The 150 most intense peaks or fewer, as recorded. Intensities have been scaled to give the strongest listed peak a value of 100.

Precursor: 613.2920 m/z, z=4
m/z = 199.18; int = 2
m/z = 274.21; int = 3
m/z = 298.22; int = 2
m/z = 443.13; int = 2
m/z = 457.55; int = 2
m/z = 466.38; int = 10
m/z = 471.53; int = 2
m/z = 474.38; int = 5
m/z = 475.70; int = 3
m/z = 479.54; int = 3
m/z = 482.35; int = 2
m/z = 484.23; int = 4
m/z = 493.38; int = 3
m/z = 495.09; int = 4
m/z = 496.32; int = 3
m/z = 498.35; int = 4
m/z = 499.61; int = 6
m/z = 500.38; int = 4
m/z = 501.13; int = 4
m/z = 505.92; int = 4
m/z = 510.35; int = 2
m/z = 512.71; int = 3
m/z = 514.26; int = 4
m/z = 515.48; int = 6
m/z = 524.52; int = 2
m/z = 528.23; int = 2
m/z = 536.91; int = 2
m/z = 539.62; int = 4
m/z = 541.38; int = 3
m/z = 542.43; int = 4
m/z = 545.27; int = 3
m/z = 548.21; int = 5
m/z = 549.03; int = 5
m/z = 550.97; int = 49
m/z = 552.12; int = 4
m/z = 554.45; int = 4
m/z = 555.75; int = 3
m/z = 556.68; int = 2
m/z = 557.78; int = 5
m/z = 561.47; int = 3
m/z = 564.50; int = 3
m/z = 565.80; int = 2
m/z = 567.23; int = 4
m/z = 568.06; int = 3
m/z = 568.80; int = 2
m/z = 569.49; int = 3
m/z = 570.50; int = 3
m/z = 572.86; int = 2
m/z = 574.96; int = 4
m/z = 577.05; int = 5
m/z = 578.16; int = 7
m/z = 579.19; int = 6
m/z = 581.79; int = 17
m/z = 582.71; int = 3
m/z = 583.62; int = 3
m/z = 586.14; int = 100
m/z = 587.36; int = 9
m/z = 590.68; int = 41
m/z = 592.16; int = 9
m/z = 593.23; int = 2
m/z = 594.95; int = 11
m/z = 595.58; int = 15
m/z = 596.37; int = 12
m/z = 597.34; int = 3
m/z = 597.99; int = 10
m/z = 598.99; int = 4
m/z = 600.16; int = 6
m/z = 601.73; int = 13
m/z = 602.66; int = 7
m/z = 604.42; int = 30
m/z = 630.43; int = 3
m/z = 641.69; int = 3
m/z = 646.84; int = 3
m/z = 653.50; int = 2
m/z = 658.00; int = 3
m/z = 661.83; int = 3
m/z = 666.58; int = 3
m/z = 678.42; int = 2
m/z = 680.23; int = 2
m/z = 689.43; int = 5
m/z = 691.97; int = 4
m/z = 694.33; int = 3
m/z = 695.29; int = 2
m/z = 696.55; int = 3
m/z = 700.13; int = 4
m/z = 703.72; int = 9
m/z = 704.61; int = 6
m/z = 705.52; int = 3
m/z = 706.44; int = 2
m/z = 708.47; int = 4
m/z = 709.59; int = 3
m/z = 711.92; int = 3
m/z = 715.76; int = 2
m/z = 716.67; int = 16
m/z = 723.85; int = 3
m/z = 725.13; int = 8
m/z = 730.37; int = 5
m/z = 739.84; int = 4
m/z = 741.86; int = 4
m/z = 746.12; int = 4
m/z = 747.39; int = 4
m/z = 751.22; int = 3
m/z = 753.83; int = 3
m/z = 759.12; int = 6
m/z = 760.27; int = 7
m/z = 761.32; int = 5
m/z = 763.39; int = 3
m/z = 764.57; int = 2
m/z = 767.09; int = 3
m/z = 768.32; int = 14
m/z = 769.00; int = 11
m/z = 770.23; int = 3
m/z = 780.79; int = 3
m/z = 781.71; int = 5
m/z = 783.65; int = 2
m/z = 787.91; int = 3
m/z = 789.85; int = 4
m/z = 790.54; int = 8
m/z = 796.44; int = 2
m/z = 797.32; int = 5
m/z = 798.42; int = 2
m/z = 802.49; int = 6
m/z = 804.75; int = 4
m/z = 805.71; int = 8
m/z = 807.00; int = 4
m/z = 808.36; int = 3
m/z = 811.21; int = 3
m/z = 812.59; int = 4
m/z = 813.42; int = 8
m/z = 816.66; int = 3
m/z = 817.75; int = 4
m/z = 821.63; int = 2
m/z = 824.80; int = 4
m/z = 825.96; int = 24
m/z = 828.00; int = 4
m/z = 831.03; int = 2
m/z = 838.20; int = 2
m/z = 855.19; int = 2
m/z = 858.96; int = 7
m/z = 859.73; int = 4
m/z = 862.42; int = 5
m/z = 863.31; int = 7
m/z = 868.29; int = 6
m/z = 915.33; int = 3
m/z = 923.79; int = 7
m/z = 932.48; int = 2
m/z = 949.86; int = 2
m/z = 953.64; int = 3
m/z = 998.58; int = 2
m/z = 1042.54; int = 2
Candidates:
1. RDDSLENTFHVWC[+57.0215]TSDNLLK 90%
Elemental formula: C105H160N30O36S; Mass error: +2.3 ppm; Backbone bonds with an ion: 5 of 19; Precursor neutral mass: 2449.139 Da; Residues the ladder does not order: R1-S4, L5-T8, F9-C13, S15-L19
Matched peaks: b8++ at 466.38, b4 at 474.38, y6 at 689.43, b19+++ at 769.00, y7 at 790.54, b7-NH3 at 813.42

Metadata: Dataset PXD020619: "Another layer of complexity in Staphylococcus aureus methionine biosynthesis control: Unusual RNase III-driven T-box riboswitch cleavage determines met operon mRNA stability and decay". Species sampled: Staphylococcus aureus subsp. aureus str. Newman. For digestion, trypsin was used. Fragmentation was done with CID. Expect fragment mass errors of up to 0.5 m/z.